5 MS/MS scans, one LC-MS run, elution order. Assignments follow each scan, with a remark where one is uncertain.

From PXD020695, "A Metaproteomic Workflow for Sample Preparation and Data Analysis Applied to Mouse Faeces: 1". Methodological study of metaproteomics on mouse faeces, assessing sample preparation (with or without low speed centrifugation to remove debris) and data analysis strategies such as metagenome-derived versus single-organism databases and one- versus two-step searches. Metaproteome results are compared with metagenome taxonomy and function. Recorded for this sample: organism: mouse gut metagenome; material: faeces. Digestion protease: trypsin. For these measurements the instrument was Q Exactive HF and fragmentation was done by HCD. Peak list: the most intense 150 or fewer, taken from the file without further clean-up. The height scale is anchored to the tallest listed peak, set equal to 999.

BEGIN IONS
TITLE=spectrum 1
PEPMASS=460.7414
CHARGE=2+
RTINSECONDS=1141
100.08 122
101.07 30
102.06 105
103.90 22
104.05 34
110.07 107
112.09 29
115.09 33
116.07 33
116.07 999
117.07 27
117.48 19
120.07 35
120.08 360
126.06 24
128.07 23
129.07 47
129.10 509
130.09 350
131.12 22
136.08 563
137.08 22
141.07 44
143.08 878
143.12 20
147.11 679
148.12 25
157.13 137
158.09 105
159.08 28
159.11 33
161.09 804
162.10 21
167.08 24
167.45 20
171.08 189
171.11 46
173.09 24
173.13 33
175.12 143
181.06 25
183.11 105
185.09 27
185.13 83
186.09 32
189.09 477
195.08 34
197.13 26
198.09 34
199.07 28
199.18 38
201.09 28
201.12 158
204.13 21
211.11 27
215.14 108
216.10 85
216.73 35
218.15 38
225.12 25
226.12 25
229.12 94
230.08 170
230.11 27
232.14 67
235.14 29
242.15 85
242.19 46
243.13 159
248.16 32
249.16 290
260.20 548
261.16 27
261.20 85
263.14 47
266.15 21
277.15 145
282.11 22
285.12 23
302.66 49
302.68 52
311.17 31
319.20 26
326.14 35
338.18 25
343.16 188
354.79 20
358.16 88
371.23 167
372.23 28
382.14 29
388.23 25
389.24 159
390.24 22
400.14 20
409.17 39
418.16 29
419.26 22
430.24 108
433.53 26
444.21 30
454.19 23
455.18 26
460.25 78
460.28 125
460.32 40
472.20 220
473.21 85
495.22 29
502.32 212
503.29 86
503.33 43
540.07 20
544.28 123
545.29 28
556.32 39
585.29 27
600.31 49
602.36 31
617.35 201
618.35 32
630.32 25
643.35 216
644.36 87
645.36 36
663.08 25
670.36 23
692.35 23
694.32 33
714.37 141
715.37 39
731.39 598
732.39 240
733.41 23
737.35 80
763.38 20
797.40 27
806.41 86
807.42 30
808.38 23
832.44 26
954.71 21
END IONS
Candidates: {"STNDLELK at M+1": "confident, 99%"}
Modifications: none
Calculated monoisotopic mass: 918.4658 Da
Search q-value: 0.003
Fragment matches: 147.11 y1+; 260.20 y2+; 389.24 y3+; 502.32 y4+; 617.35 y5+; 731.39 y6+; 832.44 y7+; 189.09 b2+; 418.16 b4+; 129.10 y1-H2O+; 130.09 y1-NH3+; 242.19 y2-H2O+; 371.23 y3-H2O+; 714.37 y6-NH3+; 171.08 b2-H2O+; 285.12 b3-H2O+; 400.14 b4-H2O+; 161.09 a2+; 343.16 internal NDL; 358.16 internal DLE; 444.21 internal TNDL; 472.20 internal NDLE; 102.06 Imm-E; 148.12 y1+ isotope; 162.10 a2+ isotope; 261.20 y2+ isotope; 372.23 y3-H2O+ isotope; 390.24 y3+ isotope; 473.21 internal NDLE isotope; 503.33 y4+ isotope; 618.35 y5+ isotope; 715.37 y6-NH3+ isotope; 732.39 y6+ isotope

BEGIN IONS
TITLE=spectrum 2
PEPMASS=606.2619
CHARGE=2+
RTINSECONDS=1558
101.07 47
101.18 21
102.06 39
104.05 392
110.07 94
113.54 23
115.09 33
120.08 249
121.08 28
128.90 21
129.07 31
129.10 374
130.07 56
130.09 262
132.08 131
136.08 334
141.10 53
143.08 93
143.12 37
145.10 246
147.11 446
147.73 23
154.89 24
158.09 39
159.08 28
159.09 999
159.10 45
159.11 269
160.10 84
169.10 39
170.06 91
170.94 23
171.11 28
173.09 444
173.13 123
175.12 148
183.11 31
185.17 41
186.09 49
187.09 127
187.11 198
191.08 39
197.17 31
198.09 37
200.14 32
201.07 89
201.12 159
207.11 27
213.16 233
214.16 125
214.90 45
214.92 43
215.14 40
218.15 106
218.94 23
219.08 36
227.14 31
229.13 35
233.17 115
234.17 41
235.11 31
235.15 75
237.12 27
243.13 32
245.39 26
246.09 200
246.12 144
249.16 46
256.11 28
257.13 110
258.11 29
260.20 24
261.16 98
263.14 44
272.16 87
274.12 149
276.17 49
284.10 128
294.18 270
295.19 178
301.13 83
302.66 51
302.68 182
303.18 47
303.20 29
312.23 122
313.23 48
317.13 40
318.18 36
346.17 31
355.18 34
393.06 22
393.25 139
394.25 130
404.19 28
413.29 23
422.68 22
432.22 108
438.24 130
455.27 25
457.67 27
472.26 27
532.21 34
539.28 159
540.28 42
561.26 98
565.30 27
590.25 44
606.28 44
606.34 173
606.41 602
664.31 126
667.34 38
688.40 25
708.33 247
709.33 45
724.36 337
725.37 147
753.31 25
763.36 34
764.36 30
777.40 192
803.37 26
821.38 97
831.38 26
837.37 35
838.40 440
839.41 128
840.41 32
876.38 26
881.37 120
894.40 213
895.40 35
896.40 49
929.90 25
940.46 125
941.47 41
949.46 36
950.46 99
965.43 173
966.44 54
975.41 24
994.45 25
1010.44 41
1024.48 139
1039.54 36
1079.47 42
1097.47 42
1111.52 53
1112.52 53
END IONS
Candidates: {"MNAGEFEEGAR at M+1": "confident, 98%"}
Modifications: none
Calculated monoisotopic mass: 1209.5084 Da
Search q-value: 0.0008
Fragment matches: 175.12 y1+; 432.22 y4+; 561.26 y5+; 708.33 y6+; 837.37 y7+; 894.40 y8+; 965.43 y9+; 1079.47 y10+; 246.09 b2+; 317.13 b3+; 158.09 y1-NH3+; 229.13 y2-NH3+; 102.06 Imm-E; 104.05 Imm-M; 120.08 Imm-F; 121.08 Imm-F isotope; 709.33 y6+ isotope; 895.40 y8+ isotope; 966.44 y9+ isotope

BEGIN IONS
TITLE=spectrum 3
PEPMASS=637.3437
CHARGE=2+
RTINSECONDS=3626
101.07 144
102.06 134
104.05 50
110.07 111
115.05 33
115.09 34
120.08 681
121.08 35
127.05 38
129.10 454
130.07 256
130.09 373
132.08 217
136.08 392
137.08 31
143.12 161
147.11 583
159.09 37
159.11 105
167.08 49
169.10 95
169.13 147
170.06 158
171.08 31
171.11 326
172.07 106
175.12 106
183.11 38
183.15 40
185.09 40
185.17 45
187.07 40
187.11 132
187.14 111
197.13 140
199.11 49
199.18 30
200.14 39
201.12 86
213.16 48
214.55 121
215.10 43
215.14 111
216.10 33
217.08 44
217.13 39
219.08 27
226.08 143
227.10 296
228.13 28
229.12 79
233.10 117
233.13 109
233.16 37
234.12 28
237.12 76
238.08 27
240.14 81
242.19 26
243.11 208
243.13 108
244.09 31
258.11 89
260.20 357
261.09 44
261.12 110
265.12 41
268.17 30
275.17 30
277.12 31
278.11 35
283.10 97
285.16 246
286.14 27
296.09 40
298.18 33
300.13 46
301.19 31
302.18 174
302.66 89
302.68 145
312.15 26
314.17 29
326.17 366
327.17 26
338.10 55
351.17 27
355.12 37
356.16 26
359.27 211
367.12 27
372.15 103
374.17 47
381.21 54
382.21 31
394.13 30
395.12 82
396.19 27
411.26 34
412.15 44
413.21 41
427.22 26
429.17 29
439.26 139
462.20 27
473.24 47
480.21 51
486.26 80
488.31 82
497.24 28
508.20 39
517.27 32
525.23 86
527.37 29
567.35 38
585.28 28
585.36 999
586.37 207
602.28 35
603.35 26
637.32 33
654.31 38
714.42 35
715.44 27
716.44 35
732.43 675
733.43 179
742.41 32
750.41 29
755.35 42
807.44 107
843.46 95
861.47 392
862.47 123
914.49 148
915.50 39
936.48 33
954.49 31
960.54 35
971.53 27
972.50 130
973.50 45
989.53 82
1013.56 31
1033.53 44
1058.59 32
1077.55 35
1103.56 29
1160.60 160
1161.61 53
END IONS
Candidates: {"LGNQEFPEVLK": "leaning, 75%"}
Fragment matches: 147.11 y1+; 260.20 y2+; 359.27 y3+; 488.31 y4+; 585.36 y5+; 732.43 y6+; 861.47 y7+; 989.53 y8+; 1160.60 y10+; 171.11 b2+; 285.16 b3+; 413.21 b4+; 129.10 y1-H2O+; 130.09 y1-NH3+; 242.19 y2-H2O+; 567.35 y5-H2O+; 714.42 y6-H2O+; 843.46 y7-H2O+; 971.53 y8-H2O+; 972.50 y8-NH3+; 486.26 y8-H2O++; 396.19 b4-NH3+; 525.23 b5-NH3+; 143.12 a2+; 172.07 internal GN; 185.17 internal VL-CO; 199.11 internal PE-CO; 201.12 internal EV-CO; 213.16 internal VL; 227.10 internal PE; 229.12 internal EV; 243.11 internal NQ; 258.11 internal QE; 277.12 internal EF; 300.13 internal GNQ; 326.17 internal PEV; 372.15 internal NQE; 374.17 internal EFP; 429.17 internal GNQE; 439.26 internal PEVL; 473.24 internal FPEV; 101.07 Imm-Q; 102.06 Imm-E; 120.08 Imm-F; 121.08 Imm-F isotope; 327.17 internal PEV isotope; 586.37 y5+ isotope; 733.43 y6+ isotope; 862.47 y7+ isotope; 973.50 y8-NH3+ isotope; 1161.61 y10+ isotope

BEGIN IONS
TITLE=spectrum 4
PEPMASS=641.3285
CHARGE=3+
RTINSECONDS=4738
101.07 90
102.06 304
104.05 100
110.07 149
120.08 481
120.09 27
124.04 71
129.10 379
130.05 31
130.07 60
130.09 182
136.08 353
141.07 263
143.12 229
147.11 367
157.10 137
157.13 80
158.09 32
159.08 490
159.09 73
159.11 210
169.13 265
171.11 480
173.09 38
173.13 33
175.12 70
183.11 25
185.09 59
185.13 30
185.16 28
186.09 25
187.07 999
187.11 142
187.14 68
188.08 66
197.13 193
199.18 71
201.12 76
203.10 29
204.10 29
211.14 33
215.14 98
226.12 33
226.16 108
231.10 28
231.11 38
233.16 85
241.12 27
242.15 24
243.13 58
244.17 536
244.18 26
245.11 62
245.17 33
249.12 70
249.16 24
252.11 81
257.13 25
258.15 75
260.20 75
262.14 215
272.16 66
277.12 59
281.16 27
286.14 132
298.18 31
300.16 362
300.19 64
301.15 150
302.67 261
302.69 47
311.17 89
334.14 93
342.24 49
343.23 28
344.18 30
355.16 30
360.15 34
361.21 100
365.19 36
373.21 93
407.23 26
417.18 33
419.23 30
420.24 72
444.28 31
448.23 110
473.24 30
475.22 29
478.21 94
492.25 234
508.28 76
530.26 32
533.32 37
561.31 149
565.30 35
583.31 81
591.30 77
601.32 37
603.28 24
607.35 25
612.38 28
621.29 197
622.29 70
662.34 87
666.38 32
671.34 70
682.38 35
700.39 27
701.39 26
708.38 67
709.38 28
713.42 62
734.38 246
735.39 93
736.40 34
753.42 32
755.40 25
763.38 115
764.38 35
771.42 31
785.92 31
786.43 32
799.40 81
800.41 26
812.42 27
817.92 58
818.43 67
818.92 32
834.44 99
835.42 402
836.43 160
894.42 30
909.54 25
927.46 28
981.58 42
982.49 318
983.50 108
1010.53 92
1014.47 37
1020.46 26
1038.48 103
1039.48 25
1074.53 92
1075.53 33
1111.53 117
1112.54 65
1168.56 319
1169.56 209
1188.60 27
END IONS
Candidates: {"GEVPVNHLFQQYTM[+15.9949]LK at M+2": "leaning, 80%", "GEVPVN[+0.9840]HLFQQYTM[+15.9949]LK at M+1": "doubtful, 20%"}
Either deamidation, or the instrument picked a heavier isotope.
Fragment matches (best match): 147.11 y1+; 260.20 y2+; 407.23 y3+; 508.28 y4+; 671.34 y5+; 799.40 y6+; 927.46 y7+; 1074.53 y8+; 817.92 y13++; 187.07 b2+; 286.14 b3+; 129.10 y1-H2O+; 130.09 y1-NH3+; 343.23 y3-CH4SO+; 444.28 y4-CH4SO+; 607.35 y5-CH4SO+; 1010.53 y8-CH4SO+; 785.92 y13-CH4SO++; 159.08 a2+; 258.15 a3+; 311.17 internal PVN; 365.19 internal NHL; 448.23 internal PVNH; 561.31 internal PVNHL; 708.38 internal PVNHLF; 101.07 Imm-Q; 102.06 Imm-E; 104.05 Imm-M; 110.07 Imm-H; 120.08 Imm-F; 136.08 Imm-Y; 188.08 b2+ isotope; 709.38 internal PVNHLF isotope; 786.43 y13-CH4SO++ isotope; 800.41 y6+ isotope; 818.43 y13++ isotope; 818.92 y13++ 2nd isotope; 1075.53 y8+ isotope

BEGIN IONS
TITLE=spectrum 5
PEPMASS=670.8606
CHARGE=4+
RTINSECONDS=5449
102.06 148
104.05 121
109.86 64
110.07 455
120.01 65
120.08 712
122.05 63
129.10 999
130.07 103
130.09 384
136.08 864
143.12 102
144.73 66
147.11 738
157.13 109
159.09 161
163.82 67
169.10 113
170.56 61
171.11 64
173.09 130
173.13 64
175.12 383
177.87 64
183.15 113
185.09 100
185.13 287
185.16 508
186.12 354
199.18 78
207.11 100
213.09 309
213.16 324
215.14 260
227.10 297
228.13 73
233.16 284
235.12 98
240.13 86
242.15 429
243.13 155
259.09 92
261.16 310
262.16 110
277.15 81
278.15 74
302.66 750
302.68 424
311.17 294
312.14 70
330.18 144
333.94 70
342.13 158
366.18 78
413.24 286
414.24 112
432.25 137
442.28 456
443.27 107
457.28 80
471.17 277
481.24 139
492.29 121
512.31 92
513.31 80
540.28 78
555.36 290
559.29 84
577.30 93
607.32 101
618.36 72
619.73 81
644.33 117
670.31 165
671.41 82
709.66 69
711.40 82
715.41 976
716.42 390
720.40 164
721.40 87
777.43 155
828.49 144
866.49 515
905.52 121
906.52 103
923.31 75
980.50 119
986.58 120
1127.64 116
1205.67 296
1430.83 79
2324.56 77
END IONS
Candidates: {"AGLLHDIGKVPDEEPELPHALLGMK at M+1": "fairly confident, 90%"}
Modifications: none
Calculated monoisotopic mass: 2678.4102 Da
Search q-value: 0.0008
Fragment matches: 147.11 y1+; 278.15 y2+; 866.49 y8+; 1205.67 y11+; 559.29 y15+++; 980.50 y18++; 242.15 b3+; 492.29 b5+; 607.32 b6+; 720.40 b7+; 777.43 b8+; 905.52 b9+; 129.10 y1-H2O+; 130.09 y1-NH3+; 986.58 b10-H2O+; 342.13 internal PDE; 366.18 internal LHD; 471.17 internal PDEE; 102.06 Imm-E; 104.05 Imm-M; 110.07 Imm-H; 721.40 b7+ isotope; 906.52 b9+ isotope